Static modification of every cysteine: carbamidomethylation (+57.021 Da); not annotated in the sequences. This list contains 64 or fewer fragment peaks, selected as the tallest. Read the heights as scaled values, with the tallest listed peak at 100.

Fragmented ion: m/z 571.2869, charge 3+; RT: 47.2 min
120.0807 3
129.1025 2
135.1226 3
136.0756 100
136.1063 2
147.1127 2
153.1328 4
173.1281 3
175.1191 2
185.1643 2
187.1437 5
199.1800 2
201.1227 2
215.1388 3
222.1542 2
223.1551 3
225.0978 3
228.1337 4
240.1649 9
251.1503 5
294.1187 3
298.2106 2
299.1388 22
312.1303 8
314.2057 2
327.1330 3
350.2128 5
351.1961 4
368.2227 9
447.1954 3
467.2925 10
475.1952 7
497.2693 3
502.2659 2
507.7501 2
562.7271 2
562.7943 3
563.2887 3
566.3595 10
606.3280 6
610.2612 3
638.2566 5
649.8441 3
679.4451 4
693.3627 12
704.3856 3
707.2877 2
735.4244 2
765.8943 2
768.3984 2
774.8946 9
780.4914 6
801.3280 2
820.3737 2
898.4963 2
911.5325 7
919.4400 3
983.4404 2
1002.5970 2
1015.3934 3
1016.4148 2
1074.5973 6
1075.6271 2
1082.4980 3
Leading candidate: YYSSHYMTLVVQSK[+6.0201]
Confidence: secure, 99%
Modifications: a heavy SILAC label on K14
Formula: C72[13C]6H116N18O23S
Error: +0.3 ppm
Explained intensity: 79%
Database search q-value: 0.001
Protein: Nardilysin (NRDC, O43847)
Location: 373-386
Protein's organism: Homo sapiens
What each peak is:
120.0807 3 ?
129.1025 2 ?
135.1226 3 y(1)-H2O
136.0756 100 imm Y
136.1063 2 y(1)-NH3
147.1127 2 ?
153.1328 4 y(1)
173.1281 3 ?
175.1191 2 ?
185.1643 2 ?
187.1437 5 internal-TL-CO
199.1800 2 ?
201.1227 2 ?
215.1388 3 internal-TL
222.1542 2 y(2)-H2O
223.1551 3 ?
225.0978 3 internal-SH
228.1337 4 internal-VQ
240.1649 9 y(2)
251.1503 5 ?
294.1187 3 internal-SSH-H2O
298.2106 2 ?
299.1388 22 a(2)
312.1303 8 internal-SSH
314.2057 2 internal-TLV
327.1330 3 b(2)
350.2128 5 y(3)-H2O
351.1961 4 y(3)-NH3
368.2227 9 y(3)
447.1954 3 ?
467.2925 10 y(4)
475.1952 7 internal-YSSH
497.2693 3 ?
502.2659 2 ?
507.7501 2 ?
562.7271 2 ?
562.7943 3 ?
563.2887 3 ?
566.3595 10 y(5)
606.3280 6 y(10)²⁺
610.2612 3 a(5)
638.2566 5 b(5)
649.8441 3 y(11)²⁺
679.4451 4 y(6)
693.3627 12 y(12)²⁺
704.3856 3 ?
707.2877 2 ?
735.4244 2 ?
765.8943 2 y(13)-H2O²⁺
768.3984 2 ?
774.8946 9 y(13)²⁺
780.4914 6 y(7)
801.3280 2 ?
820.3737 2 ?
898.4963 2 ?
911.5325 7 y(8)
919.4400 3 ?
983.4404 2 ?
1002.5970 2 ?
1015.3934 3 b(8)-H2O
1016.4148 2 ?
1074.5973 6 y(9)
1075.6271 2 ?
1082.4980 3 ?

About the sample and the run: The sample analysed here came from Homo sapiens. The sample: material: kidney cells; treatment: proteasome inhibitor MG132; dose: 1 mM; time: 16 hours; medium: SILAC DMEM with 10% dialyzed fetal bovine serum; extract: K-ε-GG ubiquitin remnant peptide enrichment; method: SILAC (heavy Arg10/Lys6 vs light), Orbitrap Elite; silac mix: ASB11 overexpression (heavy) vs empty vector (light). The peptides result from digestion with trypsin. Which fragmentation method? HCD.